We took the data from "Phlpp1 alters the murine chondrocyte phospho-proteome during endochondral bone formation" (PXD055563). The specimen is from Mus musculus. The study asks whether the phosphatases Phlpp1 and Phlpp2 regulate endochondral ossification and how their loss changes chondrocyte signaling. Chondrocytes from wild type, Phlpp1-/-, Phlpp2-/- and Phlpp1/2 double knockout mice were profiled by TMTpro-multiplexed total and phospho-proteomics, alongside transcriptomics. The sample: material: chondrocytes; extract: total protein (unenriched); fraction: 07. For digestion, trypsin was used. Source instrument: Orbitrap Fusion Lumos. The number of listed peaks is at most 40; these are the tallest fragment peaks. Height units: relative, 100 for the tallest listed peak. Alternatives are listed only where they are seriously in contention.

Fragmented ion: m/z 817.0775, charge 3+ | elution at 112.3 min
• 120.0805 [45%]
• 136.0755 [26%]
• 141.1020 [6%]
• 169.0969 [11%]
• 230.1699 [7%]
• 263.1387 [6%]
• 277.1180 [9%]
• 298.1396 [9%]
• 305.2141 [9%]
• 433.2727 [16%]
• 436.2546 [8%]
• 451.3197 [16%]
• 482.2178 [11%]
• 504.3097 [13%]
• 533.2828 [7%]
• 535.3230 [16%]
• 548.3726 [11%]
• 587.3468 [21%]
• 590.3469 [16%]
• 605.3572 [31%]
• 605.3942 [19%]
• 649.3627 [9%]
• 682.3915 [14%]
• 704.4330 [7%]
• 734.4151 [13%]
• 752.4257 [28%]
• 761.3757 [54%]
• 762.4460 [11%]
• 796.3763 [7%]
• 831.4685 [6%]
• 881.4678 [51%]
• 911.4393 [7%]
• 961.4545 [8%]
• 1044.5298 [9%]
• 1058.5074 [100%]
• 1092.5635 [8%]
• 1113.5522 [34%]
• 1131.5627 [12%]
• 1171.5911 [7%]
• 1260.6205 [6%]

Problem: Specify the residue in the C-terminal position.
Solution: F, that is, phenylalanine.

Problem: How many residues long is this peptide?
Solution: 19 residues.

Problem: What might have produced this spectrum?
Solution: (+304.21)-QATFEYSFIPAEPMGGRPF - almost certain

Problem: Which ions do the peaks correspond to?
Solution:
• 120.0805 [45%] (immonium F)
• 136.0755 [26%] (immonium Y)
• 141.1020 [6%] (int. PA-CO)
• 169.0969 [11%] (int. PA)
• 230.1699 [7%] (unknown)
• 263.1387 [6%] (y2)
• 277.1180 [9%] (int. FE)
• 298.1396 [9%] (int. PAE)
• 305.2141 [9%] (tag ion)
• 433.2727 [16%] (b1)
• 436.2546 [8%] (unknown)
• 451.3197 [16%] (unknown)
• 482.2178 [11%] (unknown)
• 504.3097 [13%] (b2)
• 533.2828 [7%] (y5)
• 535.3230 [16%] (unknown)
• 548.3726 [11%] (unknown)
• 587.3468 [21%] (b3-H2O)
• 590.3469 [16%] (unknown)
• 605.3572 [31%] (b3)
• 605.3942 [19%] (unknown)
• 649.3627 [9%] (unknown)
• 682.3915 [14%] (unknown)
• 704.4330 [7%] (unknown)
• 734.4151 [13%] (b4-H2O)
• 752.4257 [28%] (b4)
• 761.3757 [54%] (y7)
• 762.4460 [11%] (unknown)
• 796.3763 [7%] (unknown)
• 831.4685 [6%] (unknown)
• 881.4678 [51%] (b5)
• 911.4393 [7%] (unknown)
• 961.4545 [8%] (y9)
• 1044.5298 [9%] (b6)
• 1058.5074 [100%] (y10)
• 1092.5635 [8%] (unknown)
• 1113.5522 [34%] (b7-H2O)
• 1131.5627 [12%] (b7)
• 1171.5911 [7%] (y11)
• 1260.6205 [6%] (b8-H2O)

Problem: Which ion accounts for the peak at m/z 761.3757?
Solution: mz=761.3757; ion=y7; description=the last 7 residues (PMGGRPF), charge 1+

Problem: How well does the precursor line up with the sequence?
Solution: The error is -0.1 ppm relative to the theoretical m/z of 817.0776.

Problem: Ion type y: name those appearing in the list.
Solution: y2, y5, y7, y9, y10 and y11.

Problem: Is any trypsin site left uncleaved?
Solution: No missed cleavages.